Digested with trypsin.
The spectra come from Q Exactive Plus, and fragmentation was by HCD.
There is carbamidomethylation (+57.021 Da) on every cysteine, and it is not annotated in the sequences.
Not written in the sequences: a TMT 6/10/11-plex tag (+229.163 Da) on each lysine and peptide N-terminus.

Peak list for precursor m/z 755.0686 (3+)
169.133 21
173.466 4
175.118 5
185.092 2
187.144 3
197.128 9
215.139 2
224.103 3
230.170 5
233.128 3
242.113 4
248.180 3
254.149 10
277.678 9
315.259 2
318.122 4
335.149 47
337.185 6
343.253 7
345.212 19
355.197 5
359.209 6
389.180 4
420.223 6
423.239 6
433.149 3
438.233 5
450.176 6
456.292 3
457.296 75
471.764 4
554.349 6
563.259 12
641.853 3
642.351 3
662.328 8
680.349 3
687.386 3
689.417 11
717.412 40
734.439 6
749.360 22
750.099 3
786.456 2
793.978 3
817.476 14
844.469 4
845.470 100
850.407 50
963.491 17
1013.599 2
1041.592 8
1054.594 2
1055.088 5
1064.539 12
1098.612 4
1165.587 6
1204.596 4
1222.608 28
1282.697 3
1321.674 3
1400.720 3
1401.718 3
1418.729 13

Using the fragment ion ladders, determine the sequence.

With m/z 755.0686 and charge 3+, the precursor has a neutral mass of 2262.184 Da.

y series, read from the C-terminus, starting from water plus a proton (19.018):
y1 175.118: +156.100 = R
y2 335.149: +160.031 = C(+57.02)
y3 450.176: +115.027 = D
y4 563.259: +113.083 = L/I
y5 662.328: +99.069 = V
y6 749.360: +87.032 = S
y7 850.407: +101.047 = T
y8 963.491: +113.084 = L/I
y9 1064.539: +101.048 = T
y10 1165.587: +101.048 = T
y11 1222.608: +57.021 = G
y12 1321.674: +99.066 = V
y13 1418.729: +97.055 = P
Difference between MH+ and the last y ion: 844.46 = an unresolved gap

Series: b; read from: N-terminus; start: a proton (1.007):
b1 343.253: +342.246 = L/I with the terminal +229.16
b2 457.296: +114.043 = N
b3 554.349: +97.053 = P
b4 717.412: +163.063 = Y
b5 845.470: +128.058 = Q
b7 1041.592: +196.122 = a gap consistent with P + V
b8 1098.612: +57.020 = G

It matches INPYQPVGTTITSVIDCR, which is 2262.188 Da by calculation. The mass differences alone cannot distinguish L from I.

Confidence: 0.99
Identified fragments: {"169.133": "PV-CO internal", "175.118": "y1", "187.144": "TI-CO internal", "197.128": "PV internal", "215.139": "TI internal", "230.170": "whole tag", "254.149": "PVG internal", "315.259": "a1", "318.122": "y2-NH3", "335.149": "y2", "343.253": "b1", "355.197": "PVGT internal", "389.180": "PYQ internal", "433.149": "y3-NH3", "450.176": "y3", "457.296": "b2", "554.349": "b3", "563.259": "y4", "662.328": "y5", "689.417": "a4", "717.412": "b4", "749.360": "y6", "817.476": "a5", "845.470": "b5", "850.407": "y7", "963.491": "y8", "1013.599": "a7", "1041.592": "b7", "1064.539": "y9", "1098.612": "b8", "1165.587": "y10", "1204.596": "y11-H2O", "1222.608": "y11", "1282.697": "b10-H2O", "1321.674": "y12", "1400.720": "y13-H2O", "1401.718": "y13-H2O 13C", "1418.729": "y13"}